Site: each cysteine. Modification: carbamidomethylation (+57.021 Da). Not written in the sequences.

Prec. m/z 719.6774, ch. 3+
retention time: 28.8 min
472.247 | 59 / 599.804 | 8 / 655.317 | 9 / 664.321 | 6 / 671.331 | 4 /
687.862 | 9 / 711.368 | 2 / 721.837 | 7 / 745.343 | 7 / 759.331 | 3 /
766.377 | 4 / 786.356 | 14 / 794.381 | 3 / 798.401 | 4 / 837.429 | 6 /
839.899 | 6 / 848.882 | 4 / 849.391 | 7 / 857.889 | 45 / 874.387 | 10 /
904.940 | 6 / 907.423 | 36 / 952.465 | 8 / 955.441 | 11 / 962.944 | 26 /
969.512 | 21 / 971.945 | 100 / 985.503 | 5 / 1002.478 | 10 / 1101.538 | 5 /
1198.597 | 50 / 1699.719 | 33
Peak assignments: y11^2+ 599.804, y12-H2O^2+ 655.317, y12^2+ 664.321, y13^2+ 721.837, y7 745.343, y14^2+ 786.356, y15-H2O^2+ 848.882, y15-H2O^2+ iso1 849.391, y15^2+ 857.889, y8 874.387, y16^2+ 907.423, y17-H2O^2+ 962.944, y17^2+ 971.945, y9 1002.478, y10 1101.538, y11 1198.597
Peptide candidates:
#1 TIEVE(+14.02)EDEPVKEGEEGEPK	85%
Mods: methylation on E5
Calculated monoisotopic mass: 2156.0009 Da
Precursor mass error: +4.4 ppm
Explained intensity: 65%
Measured neutral mass: 2156.010 Da
Stretches of unproven order: T1-I2, G13-K19

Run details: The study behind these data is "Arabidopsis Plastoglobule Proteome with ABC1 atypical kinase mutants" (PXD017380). This one is from Arabidopsis thaliana. Conditions of this sample: strain: Col-0; time: 2.5 weeks growth; medium: soil, 16 hour photoperiod. The peptides result from digestion with trypsin. These spectra were measured on Q Exactive.